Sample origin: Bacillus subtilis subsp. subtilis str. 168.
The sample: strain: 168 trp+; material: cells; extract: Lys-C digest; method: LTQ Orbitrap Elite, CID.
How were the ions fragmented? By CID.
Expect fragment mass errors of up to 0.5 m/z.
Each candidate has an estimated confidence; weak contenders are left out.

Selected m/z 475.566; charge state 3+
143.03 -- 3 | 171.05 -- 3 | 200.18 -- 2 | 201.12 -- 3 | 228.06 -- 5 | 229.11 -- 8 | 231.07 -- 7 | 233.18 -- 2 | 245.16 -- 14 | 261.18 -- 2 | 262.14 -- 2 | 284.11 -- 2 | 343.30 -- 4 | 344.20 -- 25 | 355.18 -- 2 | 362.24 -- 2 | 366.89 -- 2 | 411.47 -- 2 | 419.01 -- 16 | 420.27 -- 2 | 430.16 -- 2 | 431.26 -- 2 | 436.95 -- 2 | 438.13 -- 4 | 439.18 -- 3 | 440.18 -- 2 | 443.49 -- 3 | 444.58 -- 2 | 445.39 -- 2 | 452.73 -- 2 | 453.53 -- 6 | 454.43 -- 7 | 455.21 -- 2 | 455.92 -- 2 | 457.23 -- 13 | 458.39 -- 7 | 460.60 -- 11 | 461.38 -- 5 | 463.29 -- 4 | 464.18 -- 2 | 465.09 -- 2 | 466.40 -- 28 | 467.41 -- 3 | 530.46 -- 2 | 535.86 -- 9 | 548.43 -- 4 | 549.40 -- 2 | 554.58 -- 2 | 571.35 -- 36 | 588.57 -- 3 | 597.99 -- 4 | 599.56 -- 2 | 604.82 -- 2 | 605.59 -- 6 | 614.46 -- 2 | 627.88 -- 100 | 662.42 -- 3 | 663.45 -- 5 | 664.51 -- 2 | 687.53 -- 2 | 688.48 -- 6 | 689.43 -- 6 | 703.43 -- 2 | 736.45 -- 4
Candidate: GIIAC[+57.0215]GDDEHLPK
Match confidence: 90%
Elemental formula: C60H97N17O21S
Theoretical neutral mass: 1423.6766 Da
Matched intensity: 55%
Taxon: Bacillus subtilis
Measured neutral mass: 1423.676 Da
Order not shown by the fragments: G1-I2, C5-D7, D8-E9, H10-K13
Peaks accounted for: 171.05 [b2], 284.11 [b3], 344.20 [b7++], 419.01 [y11+++ or y7-NH3++], 457.23 [b9-H2O++], 466.40 [b9++], 535.86 [y9++], 571.35 [y10++], 627.88 [y11++]